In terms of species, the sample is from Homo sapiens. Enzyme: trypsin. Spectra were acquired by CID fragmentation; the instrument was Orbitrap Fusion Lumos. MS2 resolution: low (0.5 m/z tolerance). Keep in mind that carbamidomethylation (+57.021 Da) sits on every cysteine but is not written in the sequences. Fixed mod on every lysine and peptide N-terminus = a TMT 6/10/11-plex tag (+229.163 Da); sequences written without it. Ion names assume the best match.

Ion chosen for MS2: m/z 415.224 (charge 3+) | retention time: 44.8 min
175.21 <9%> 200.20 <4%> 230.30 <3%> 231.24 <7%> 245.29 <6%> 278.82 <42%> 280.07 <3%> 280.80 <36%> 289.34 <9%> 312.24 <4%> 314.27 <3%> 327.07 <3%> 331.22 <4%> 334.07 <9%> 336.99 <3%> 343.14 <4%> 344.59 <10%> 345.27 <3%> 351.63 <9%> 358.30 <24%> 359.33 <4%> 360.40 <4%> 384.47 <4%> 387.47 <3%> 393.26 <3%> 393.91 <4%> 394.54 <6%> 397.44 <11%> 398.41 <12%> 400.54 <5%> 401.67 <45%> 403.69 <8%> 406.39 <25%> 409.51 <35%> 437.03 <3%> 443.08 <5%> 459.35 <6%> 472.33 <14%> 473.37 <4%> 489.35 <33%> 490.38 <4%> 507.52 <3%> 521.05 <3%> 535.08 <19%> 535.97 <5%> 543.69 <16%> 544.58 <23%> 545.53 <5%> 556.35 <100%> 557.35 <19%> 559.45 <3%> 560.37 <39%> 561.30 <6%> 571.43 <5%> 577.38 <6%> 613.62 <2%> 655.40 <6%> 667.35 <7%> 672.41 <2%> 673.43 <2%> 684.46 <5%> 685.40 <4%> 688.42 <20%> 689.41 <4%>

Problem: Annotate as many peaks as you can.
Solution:
- y1 +R, 175.21
- y2 +H, 312.24
- y3 +F, 459.35
- y4 +P, 556.35
- y4++, 278.82
- y5 +Q, 684.46
- b1 +Q, 358.30
- b2 +M, 489.35
- b3 +A, 560.37
- b3++, 280.80
- b4 +Q, 688.42
- b4++, 344.59
- b2-NH3, 472.33
- precursor-H2O+++, 409.51
- b1 isotope, 359.33
- b2-NH3 isotope, 473.37
- b2 isotope, 490.38
- y4 isotope, 557.35
- b3 isotope, 561.30
- b4 isotope, 689.41

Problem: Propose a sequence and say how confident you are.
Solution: QMAQPFHR
Assignment confidence: 99%
Other possibilities: none in contention

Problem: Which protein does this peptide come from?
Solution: General transcription and DNA repair factor IIH helicase subunit XPD (ERCC2, P18074), residues 723 to 730.

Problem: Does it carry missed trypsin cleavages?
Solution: No missed cleavages.

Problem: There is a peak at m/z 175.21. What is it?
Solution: m/z 175.21 corresponds to y1, i.e. the last residue (R), charge 1+.

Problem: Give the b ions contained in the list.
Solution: b1, b2, b3 and b4.